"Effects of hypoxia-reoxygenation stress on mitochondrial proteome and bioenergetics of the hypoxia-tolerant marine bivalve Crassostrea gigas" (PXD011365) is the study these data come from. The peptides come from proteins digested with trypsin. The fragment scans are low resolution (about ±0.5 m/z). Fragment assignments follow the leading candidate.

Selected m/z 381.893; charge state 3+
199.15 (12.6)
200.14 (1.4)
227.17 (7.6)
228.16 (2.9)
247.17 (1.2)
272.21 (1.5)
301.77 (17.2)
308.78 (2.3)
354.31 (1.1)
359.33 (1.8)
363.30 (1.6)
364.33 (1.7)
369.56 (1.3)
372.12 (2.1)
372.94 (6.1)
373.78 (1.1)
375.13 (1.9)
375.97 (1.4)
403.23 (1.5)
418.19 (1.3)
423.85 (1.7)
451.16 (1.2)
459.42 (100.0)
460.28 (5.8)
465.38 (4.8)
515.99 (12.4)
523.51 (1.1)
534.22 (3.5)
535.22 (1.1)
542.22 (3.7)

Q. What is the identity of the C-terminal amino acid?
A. Lysine, written K.

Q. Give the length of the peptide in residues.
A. It contains 10 residues.

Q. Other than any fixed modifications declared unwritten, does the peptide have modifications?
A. The answer is no.

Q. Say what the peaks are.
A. 199.15 = a2; 227.17 = b2; 301.77 = y5^2; 459.42 = y8^2; 515.99 = y9^2; 542.22 = b5

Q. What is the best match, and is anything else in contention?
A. LIAEDVKVEK
Match probability: 0.99
Runners-up: none close